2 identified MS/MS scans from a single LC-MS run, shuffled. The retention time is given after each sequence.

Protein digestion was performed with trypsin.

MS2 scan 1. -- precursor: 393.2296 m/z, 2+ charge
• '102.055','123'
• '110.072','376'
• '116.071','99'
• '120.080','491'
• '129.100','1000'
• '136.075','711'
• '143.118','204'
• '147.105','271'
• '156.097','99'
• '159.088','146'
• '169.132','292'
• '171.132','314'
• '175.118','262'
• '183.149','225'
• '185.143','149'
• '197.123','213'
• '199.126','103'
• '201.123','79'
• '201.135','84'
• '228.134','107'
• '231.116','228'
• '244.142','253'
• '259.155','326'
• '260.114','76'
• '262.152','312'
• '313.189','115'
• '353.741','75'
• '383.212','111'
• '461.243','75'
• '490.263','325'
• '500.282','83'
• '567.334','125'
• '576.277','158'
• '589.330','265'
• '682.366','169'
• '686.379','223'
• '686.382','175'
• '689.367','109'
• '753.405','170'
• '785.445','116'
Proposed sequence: VPVLDSR
Estimated confidence: firm
Ion assignments: 175.118 -> y1 +R, 262.152 -> y2 +S, 490.263 -> y4 +LD, 589.330 -> y5 +V, 686.382 -> y6 +P, 244.142 -> y2-H2O, 169.132 -> a2
RT: 10.2 min

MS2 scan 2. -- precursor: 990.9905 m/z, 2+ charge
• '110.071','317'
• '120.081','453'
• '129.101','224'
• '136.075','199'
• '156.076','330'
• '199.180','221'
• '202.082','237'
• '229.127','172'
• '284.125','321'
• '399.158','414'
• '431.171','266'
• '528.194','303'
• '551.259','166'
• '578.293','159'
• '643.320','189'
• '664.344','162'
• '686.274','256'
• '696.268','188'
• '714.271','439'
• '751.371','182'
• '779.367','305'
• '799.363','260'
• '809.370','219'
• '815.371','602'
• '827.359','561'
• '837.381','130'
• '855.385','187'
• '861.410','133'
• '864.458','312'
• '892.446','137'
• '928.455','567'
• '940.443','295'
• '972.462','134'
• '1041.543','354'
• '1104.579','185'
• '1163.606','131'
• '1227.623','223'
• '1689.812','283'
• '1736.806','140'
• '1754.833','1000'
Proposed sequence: LIPGEDEWILGDLVM[+15.9949]QH
Estimated confidence: firm
Ion assignments: 156.076 -> y1 +H, 431.171 -> y3 +M[+15.9949]Q, 643.320 -> y5 +LV, 815.371 -> y7 +GD, 928.455 -> y8 +L, 1041.543 -> y9 +I, 1227.623 -> y10 +W, 940.443 -> b8, 751.371 -> y7-CH4SO, 864.458 -> y8-CH4SO, 1736.806 -> y15-H2O, 199.180 -> a2, 284.125 -> internal PGE, 528.194 -> internal PGEDE, 714.271 -> internal PGEDEW, 110.071 -> imm(H)
RT: 75.2 min